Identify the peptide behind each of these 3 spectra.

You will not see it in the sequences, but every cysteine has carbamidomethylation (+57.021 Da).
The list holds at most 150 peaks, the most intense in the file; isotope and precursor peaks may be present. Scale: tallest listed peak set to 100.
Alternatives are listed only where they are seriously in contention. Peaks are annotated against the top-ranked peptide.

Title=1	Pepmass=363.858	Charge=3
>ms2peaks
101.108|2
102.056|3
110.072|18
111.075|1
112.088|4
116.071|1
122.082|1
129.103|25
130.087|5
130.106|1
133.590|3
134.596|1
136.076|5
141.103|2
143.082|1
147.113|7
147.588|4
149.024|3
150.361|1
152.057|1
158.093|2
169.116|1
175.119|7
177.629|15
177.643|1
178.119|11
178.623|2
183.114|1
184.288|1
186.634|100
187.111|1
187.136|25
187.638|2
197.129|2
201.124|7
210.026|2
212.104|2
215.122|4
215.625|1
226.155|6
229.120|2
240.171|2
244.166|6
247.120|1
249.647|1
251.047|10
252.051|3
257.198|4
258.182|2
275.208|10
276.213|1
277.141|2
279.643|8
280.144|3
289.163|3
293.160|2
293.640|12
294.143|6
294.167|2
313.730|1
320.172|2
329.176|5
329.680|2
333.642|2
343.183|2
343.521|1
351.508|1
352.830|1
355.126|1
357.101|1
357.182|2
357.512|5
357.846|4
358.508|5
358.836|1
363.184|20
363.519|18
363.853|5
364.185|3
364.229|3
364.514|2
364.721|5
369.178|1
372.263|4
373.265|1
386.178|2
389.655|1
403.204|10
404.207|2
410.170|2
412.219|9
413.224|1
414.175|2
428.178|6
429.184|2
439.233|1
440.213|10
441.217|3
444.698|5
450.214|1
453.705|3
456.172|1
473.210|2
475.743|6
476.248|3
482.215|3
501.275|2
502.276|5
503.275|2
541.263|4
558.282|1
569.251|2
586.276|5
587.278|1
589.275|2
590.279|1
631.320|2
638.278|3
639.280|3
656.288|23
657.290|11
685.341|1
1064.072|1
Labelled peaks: 102.056 Imm-E; 110.072 Imm-H; 111.075 Imm-H+i; 112.088 Imm-R-17; 136.076 Imm-Y; 147.588 b2(2+); 158.093 y1-17; 175.119 y1; 229.120 b3(2+); 277.141 b2-17; 289.163 y2; 293.640 b4(2+); 294.143 b4(2+)+i; 294.167 b2; 357.182 parent-18(3+); 357.512 parent-17(3+); 357.846 parent-17(3+)+i; 363.184 parent(3+); 363.519 parent(3+)+i; 363.853 parent(3+)+2i; 364.185 parent(3+)+3i; 386.178 y3-17; 403.204 y3; 404.207 y3+i; 440.213 b3-17; 441.217 b3-17+i; 475.743 y7(2+); 476.248 y7(2+)+i; 502.276 y4; 503.275 y4+i; 558.282 a4; 569.251 b4-17; 586.276 b4; 587.278 b4+i; 631.320 y5; 685.341 b5
Leading candidate: HRYEVNNR as its M+2 isotope
Probability correct: 0.90
Lower-ranked matches: -
Modifications: none
Formula: C45H70N18O14
Explained intensity: 30%
Bond coverage: 7 of 7
From protein: CTP synthase (pyrG, Q2SXC7)
Species: Burkholderia thailandensis

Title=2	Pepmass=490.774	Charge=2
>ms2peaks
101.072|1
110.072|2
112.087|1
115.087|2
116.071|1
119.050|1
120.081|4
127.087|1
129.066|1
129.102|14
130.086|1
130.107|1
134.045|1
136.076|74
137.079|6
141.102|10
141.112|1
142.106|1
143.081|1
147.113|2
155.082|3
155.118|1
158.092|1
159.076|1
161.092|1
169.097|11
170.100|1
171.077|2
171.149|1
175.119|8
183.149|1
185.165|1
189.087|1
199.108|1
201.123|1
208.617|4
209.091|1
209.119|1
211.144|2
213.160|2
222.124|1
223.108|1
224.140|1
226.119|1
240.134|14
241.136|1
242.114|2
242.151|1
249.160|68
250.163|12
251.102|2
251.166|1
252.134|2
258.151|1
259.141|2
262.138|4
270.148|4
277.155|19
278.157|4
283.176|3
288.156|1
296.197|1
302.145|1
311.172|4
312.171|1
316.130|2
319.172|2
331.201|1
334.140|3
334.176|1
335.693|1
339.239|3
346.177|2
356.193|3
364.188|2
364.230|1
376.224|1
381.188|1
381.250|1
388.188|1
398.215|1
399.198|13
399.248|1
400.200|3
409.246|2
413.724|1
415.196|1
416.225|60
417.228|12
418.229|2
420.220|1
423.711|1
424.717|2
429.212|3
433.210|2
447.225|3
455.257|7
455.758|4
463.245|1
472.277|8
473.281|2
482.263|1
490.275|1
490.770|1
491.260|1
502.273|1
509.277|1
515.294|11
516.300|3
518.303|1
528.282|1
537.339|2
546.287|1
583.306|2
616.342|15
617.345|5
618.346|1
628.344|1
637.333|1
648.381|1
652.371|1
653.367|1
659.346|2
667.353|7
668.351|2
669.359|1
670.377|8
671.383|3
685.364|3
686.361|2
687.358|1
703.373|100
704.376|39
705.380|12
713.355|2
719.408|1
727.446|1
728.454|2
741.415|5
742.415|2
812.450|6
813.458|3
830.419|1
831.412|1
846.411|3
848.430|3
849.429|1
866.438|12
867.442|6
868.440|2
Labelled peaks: 134.045 y1; 141.102 a2; 142.106 a2+i; 169.097 b2; 170.100 b2+i; 222.124 b3-18; 240.134 b3; 241.136 b3+i; 262.138 y2; 283.176 a4; 311.172 b4; 335.693 y6(2+); 398.215 y8-17(2+); 455.257 y9(2+); 455.758 y9(2+)+i; 472.277 y4; 473.281 y4+i; 482.263 parent-17(2+); 509.277 b6; 652.371 y6-18; 670.377 y6; 671.383 y6+i; 719.408 b8; 741.415 y7; 742.415 y7+i; 812.450 y8; 813.458 y8+i
Leading candidate: APAAPTPLKD
Probability correct: 0.85
Lower-ranked matches: -
Modifications: none
Formula: C44H73N11O14
Explained intensity: 14%
Bond coverage: 7 of 9
From protein: Bacterial DNA-binding family protein (C7S16_6583, A0AAW9CSK5)
Species: Burkholderia thailandensis
Cleavage: one end was not made by the enzyme

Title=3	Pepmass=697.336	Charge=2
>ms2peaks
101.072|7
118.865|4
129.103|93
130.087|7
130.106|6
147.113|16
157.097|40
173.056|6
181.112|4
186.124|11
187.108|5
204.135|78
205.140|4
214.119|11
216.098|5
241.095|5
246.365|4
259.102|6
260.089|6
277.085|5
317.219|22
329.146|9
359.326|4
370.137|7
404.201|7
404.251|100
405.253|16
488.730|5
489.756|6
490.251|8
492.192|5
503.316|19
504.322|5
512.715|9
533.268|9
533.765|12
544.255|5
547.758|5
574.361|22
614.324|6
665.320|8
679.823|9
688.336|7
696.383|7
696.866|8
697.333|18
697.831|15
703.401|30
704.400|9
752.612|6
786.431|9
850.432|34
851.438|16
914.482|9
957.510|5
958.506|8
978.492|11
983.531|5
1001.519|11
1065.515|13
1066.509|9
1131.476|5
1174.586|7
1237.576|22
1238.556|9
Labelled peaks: 101.072 Imm-Q; 129.103 a2; 130.087 y1-17; 130.106 a2+i; 147.113 y1; 157.097 b2; 173.056 internal GD; 186.124 a3; 187.108 y2-17; 204.135 y2; 205.140 y2+i; 214.119 b3; 216.098 internal SQ; 260.089 internal GDS; 277.085 internal M[Oxidation]E; 317.219 y3; 329.146 b4; 404.251 y4; 405.253 y4+i; 489.756 y9(2+); 503.316 y5; 504.322 y5+i; 533.268 y10(2+); 533.765 y10(2+)+i; 574.361 y6; 688.336 parent-18(2+); 697.333 parent(2+); 697.831 parent(2+)+i; 703.401 y7; 704.400 y7+i; 850.432 y8; 851.438 y8+i; 978.492 y9; 1065.515 y10; 1066.509 y10+i; 1237.576 y12
Leading candidate: GVGDSQM[Oxidation]EAVSLGK
Probability correct: 0.99
Lower-ranked matches: -
Modifications: oxidation on M7
Formula: C56H96N16O23S
Explained intensity: 79%
Bond coverage: 12 of 13
From protein: Peptidoglycan-associated lipoprotein (pal, A0AAW9D4J5)
Species: Burkholderia thailandensis
Cleavage: one end was not made by the enzyme

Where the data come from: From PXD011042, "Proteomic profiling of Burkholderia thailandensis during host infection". Organisms in this study: Homo sapiens and Burkholderia thailandensis. Digest: trypsin. The instrument was Q Exactive.